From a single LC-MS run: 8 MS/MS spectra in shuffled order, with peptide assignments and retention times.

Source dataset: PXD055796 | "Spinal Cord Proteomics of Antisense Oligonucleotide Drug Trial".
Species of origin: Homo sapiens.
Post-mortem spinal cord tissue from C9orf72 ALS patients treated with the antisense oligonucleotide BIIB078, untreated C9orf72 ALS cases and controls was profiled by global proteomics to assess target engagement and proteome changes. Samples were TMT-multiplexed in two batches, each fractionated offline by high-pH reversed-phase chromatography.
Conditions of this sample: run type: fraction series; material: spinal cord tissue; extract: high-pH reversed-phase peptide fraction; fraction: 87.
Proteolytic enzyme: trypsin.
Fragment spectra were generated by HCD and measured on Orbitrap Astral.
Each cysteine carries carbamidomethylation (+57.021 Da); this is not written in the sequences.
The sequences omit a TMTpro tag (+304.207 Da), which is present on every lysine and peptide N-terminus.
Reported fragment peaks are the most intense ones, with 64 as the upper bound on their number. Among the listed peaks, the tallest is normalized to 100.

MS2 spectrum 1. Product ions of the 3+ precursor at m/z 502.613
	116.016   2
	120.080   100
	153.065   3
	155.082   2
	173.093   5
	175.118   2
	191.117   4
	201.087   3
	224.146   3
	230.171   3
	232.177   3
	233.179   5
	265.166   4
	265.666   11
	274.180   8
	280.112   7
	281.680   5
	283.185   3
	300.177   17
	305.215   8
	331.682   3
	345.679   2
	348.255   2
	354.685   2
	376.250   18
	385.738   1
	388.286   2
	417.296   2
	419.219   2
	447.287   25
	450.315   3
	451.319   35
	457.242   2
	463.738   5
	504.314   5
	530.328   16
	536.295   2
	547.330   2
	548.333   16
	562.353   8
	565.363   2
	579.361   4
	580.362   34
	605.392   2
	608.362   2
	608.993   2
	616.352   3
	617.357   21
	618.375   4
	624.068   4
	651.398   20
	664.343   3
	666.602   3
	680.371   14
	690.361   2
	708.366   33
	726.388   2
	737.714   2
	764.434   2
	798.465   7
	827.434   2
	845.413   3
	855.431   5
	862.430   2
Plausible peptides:
  AATCFAEK: 99%
Peak annotations: 120.080 is immonium F; 155.082 is int(AT-H2O); 173.093 is int(AT); 201.087 is int(AE); 281.680 is y(2)-H2O++; 305.215 is whole tag; 348.255 is a(1); 376.250 is b(1); 447.287 is b(2); 451.319 is y(1); 530.328 is b(3)-H2O; 548.333 is b(3); 562.353 is y(2)-H2O; 580.362 is y(2); 651.398 is y(3); 680.371 is a(4); 690.361 is b(4)-H2O; 708.366 is b(4); 798.465 is y(4); 827.434 is a(5); 855.431 is b(5)
RT (min): 3.7

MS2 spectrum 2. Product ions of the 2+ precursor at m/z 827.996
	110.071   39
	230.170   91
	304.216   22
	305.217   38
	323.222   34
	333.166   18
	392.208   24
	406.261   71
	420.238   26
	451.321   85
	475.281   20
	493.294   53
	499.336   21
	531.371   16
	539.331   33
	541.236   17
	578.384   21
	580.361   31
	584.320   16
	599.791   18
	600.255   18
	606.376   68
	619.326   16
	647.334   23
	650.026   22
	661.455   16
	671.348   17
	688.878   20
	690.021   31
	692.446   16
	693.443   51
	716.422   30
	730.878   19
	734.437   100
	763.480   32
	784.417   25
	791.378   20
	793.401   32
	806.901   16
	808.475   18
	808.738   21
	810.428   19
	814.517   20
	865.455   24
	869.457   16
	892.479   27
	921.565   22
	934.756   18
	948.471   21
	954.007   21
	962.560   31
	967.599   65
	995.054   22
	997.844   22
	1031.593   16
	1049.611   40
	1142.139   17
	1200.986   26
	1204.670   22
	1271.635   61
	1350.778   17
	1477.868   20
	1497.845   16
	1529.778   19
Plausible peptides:
  TSIQIDLEK: 99%
Peak annotations: 305.217 is whole tag; 406.261 is b(1); 451.321 is y(1); 475.281 is b(2)-H2O; 493.294 is b(2); 578.384 is a(3); 580.361 is y(2); 606.376 is b(3); 693.443 is y(3); 716.422 is b(4)-H2O; 734.437 is b(4); 808.475 is y(4); 921.565 is y(5); 962.560 is b(6); 1031.593 is y(6)-H2O; 1049.611 is y(6); 1204.670 is b(8)
RT (min): 8.2

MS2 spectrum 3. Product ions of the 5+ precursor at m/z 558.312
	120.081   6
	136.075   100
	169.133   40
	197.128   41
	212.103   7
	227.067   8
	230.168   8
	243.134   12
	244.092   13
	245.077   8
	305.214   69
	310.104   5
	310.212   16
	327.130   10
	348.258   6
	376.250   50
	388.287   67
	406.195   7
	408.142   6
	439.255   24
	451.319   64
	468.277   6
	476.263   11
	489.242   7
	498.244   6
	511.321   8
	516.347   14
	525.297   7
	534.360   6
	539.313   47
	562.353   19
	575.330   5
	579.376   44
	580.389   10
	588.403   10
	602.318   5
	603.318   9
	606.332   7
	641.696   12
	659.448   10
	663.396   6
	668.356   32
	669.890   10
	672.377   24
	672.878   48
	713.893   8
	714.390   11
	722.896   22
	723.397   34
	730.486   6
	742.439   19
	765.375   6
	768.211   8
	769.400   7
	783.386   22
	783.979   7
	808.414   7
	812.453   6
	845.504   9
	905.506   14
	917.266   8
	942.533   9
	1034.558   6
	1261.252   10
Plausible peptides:
  AYEDQTKPVLEYYQK: 99%
Peak annotations: 136.075 is immonium Y; 169.133 is int(PV-CO); 197.128 is int(PV); 227.067 is int(ED-H2O); 243.134 is int(LE); 244.092 is int(DQ); 245.077 is int(ED); 305.214 is whole tag; 310.212 is int(PVL); 327.130 is int(YY); 348.258 is a(1); 376.250 is b(1); 406.195 is int(LEY); 408.142 is int(YED); 439.255 is int(PVLE); 451.319 is y(1); 511.321 is a(2); 539.313 is b(2); 562.353 is y(2)-NH3; 579.376 is y(2); 602.318 is int(PVLEY); 668.356 is b(3); 672.377 is y(8)++; 713.893 is b(7)-H2O++; 714.390 is b(7)-NH3++; 722.896 is b(7)++; 723.397 is b(7)++ iso1; 742.439 is y(3); 765.375 is b(4)-H2O; 783.386 is b(4); 812.453 is b(9)-NH3++; 905.506 is y(4)
RT (min): 7.3

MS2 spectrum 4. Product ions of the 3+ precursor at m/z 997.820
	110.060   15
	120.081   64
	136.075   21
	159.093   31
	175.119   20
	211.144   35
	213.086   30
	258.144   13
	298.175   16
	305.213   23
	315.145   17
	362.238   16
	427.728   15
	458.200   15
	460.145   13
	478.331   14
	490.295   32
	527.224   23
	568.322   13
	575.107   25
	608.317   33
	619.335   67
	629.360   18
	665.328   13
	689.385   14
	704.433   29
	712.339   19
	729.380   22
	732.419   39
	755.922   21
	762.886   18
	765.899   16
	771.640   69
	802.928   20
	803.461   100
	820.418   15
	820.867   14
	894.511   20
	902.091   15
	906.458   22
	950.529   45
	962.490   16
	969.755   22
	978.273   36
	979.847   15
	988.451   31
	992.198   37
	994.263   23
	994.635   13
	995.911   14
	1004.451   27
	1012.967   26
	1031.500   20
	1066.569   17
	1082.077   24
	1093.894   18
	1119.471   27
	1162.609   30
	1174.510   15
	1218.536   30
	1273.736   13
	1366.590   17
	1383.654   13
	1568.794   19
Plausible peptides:
  GQELAFPLSPDWQVDYESYTWR: 99%
Peak annotations: 120.081 is immonium F; 136.075 is immonium Y; 159.093 is immonium W; 175.119 is y(1); 298.175 is int(PLS); 305.213 is whole tag; 362.238 is b(1); 490.295 is b(2); 527.224 is int(PDWQ); 619.335 is b(3); 712.339 is y(5); 732.419 is b(4); 803.461 is b(5); 950.529 is b(6); 1004.451 is y(7); 1012.967 is y(16)-NH3++; 1119.471 is y(8); 1218.536 is y(9)
RT (min): 14.9

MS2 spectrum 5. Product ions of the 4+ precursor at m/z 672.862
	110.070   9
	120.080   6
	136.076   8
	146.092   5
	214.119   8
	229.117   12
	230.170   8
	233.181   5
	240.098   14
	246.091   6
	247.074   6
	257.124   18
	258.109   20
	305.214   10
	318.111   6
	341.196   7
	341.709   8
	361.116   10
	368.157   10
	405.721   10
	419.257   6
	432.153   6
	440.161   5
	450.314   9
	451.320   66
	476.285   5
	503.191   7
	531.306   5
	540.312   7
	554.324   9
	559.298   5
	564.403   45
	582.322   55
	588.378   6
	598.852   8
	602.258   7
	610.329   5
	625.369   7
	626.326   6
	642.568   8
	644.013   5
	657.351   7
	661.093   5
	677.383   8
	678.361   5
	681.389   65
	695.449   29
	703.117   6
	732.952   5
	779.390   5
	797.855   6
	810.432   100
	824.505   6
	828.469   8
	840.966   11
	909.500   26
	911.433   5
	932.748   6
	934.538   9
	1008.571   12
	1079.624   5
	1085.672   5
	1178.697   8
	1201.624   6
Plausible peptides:
  GGYVEVVNMDAAVQQQMLK: 99%
Peak annotations: 136.076 is immonium Y; 214.119 is int(VN); 229.117 is int(VE); 246.091 is int(NM); 247.074 is int(MD); 257.124 is int(QQ); 258.109 is int(DAA); 305.214 is whole tag; 318.111 is int(MDA); 361.116 is int(NMD); 419.257 is b(2); 432.153 is int(NMDA); 451.320 is y(1); 476.285 is y(5)++; 540.312 is y(6)++; 554.324 is a(3); 564.403 is y(2); 582.322 is b(3); 625.369 is y(8)++; 681.389 is b(4); 695.449 is y(3); 810.432 is b(5); 909.500 is b(6); 934.538 is y(5)-NH3; 1008.571 is b(7); 1079.624 is y(6); 1178.697 is y(7)
RT (min): 12.4

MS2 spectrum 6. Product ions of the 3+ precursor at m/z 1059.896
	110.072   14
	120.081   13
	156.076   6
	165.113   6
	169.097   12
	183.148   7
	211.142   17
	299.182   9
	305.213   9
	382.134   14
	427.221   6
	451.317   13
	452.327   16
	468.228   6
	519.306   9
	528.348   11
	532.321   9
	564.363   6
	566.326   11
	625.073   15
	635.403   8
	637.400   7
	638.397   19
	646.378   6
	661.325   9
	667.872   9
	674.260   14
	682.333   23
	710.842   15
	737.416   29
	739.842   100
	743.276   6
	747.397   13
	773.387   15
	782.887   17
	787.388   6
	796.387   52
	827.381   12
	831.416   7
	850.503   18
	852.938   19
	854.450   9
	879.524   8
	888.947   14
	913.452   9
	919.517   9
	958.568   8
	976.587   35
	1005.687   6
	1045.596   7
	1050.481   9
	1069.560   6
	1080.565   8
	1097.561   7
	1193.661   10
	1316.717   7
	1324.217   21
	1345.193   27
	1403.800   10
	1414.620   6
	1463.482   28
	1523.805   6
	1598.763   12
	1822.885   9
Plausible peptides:
  VDFALSCHEDLLAPISEPIEWK: 99%
Peak annotations: 110.072 is immonium H; 120.081 is immonium F; 169.097 is int(AP); 183.148 is int(PI-CO); 211.142 is int(PI); 305.213 is whole tag; 382.134 is int(HED); 427.221 is int(PISE); 451.317 is y(1); 519.306 is b(2); 637.400 is y(2); 682.333 is b(9)++; 737.416 is b(4); 739.842 is b(10)++; 787.388 is b(11)-H2O++; 796.387 is b(11)++; 850.503 is b(5); 852.938 is b(12)++; 879.524 is y(4); 919.517 is b(6)-H2O; 958.568 is y(5)-H2O; 976.587 is y(5); 1069.560 is a(7); 1097.561 is b(7)
RT (min): 14.5

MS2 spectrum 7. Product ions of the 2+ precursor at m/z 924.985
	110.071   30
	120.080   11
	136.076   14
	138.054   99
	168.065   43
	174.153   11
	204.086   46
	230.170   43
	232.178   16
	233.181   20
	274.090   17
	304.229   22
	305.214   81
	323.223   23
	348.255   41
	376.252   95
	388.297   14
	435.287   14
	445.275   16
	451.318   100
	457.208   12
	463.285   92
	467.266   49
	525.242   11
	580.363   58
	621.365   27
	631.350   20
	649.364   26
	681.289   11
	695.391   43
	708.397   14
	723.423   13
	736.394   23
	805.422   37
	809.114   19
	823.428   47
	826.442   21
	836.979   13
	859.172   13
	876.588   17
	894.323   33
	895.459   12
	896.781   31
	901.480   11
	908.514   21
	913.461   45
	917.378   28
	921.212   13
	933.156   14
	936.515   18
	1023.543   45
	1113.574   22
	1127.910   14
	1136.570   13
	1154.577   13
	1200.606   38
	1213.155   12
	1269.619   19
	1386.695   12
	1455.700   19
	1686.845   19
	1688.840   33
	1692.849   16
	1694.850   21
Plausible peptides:
  ASWSSLSMDEK: 99%
Peak annotations: 305.214 is whole tag; 348.255 is a(1); 376.252 is b(1); 435.287 is a(2); 445.275 is b(2)-H2O; 451.318 is y(1); 463.285 is b(2); 580.363 is y(2); 621.365 is a(3); 631.350 is b(3)-H2O; 649.364 is b(3); 695.391 is y(3); 708.397 is a(4); 736.394 is b(4); 805.422 is b(5)-H2O; 823.428 is b(5); 826.442 is y(4); 895.459 is y(5)-H2O; 908.514 is a(6); 913.461 is y(5); 936.515 is b(6); 1023.543 is b(7); 1113.574 is y(7); 1136.570 is b(8)-H2O; 1154.577 is b(8); 1200.606 is y(8); 1269.619 is b(9); 1386.695 is y(9); 1455.700 is y(10)-H2O
RT (min): 7.5

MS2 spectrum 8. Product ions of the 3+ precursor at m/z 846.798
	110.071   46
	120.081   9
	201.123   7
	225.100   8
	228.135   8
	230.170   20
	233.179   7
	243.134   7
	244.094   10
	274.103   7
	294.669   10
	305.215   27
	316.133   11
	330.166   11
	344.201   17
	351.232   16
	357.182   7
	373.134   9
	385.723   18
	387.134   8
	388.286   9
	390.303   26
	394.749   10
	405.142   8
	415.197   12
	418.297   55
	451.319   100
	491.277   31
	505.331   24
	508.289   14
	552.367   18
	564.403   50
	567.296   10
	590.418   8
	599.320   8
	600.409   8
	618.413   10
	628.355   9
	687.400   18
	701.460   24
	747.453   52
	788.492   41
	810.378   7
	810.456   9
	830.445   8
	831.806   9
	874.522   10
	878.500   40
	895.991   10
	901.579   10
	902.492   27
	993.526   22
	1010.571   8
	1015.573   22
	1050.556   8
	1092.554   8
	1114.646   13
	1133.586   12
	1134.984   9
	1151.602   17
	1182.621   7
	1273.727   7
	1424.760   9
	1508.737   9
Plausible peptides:
  GEPVTNLVPSMVSLEETK: 90%
Peak annotations: 305.215 is whole tag; 316.133 is int(PSM); 330.166 is int(SLE); 415.197 is int(VPSM); 451.319 is y(1); 491.277 is b(2); 552.367 is y(2); 687.400 is b(4); 810.456 is y(4); 902.492 is b(6); 1010.571 is y(6); 1015.573 is b(7); 1114.646 is b(8); 1424.760 is y(10)
RT (min): 13.2